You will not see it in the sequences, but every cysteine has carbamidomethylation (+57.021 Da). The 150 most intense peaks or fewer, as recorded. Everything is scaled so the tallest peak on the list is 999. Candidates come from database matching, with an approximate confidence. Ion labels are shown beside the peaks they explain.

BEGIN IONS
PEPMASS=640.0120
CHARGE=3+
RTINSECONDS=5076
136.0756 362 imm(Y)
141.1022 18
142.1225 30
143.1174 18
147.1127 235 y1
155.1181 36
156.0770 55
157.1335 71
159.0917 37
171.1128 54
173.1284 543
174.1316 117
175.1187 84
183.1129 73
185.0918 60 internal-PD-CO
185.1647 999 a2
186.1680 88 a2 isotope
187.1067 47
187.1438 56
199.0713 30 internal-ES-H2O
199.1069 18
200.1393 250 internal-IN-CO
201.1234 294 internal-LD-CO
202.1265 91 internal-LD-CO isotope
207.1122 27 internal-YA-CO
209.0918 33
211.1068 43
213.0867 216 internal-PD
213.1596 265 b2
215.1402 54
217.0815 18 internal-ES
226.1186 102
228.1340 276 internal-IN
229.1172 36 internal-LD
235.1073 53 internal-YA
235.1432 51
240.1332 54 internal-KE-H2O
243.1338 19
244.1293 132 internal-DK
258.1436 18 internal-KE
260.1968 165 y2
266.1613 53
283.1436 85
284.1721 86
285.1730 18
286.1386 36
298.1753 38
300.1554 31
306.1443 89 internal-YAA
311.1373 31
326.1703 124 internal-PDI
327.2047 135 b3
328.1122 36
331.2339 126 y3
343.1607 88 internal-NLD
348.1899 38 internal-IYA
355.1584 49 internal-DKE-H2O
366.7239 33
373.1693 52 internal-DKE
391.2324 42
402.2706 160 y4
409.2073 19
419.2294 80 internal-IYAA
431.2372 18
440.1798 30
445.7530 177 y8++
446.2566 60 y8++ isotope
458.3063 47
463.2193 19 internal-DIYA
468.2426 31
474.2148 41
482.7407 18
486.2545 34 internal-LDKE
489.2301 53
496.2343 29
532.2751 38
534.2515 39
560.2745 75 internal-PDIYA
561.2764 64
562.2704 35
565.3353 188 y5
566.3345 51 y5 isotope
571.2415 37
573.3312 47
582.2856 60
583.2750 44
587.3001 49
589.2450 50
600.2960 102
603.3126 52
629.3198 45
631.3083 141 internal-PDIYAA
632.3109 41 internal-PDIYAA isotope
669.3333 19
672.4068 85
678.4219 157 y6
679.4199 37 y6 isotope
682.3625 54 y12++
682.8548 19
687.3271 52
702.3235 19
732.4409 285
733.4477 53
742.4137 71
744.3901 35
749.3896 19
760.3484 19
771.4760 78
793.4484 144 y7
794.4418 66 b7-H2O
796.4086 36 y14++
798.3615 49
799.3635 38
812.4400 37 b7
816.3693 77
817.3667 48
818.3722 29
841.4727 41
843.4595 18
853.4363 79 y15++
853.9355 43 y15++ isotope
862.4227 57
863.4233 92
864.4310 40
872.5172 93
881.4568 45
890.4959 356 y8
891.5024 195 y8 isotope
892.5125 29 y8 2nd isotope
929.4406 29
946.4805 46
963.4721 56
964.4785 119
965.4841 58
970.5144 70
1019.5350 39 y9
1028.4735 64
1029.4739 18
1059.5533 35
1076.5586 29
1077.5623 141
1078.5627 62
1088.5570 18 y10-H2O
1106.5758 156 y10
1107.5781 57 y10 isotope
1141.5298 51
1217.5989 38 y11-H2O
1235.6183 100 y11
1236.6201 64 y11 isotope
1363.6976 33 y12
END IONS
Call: VINLDKESEPDIYAAIK, probability 99%
PTMs: none | Chemical formula: C86H140N20O29 | Share of listed intensity explained: 58% | Cleavages seen: 14 of 16 | Residues whose order the peaks leave open: V1-I2, L4-D5

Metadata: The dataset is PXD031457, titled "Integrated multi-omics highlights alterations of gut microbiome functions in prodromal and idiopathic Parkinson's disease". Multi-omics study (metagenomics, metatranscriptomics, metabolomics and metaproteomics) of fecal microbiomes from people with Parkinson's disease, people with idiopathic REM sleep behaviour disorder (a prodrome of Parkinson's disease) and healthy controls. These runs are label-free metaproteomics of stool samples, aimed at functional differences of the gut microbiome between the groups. Sample conditions: organism: human gut metagenome; material: feces. Digestion: trypsin. Data acquired on Q Exactive HF.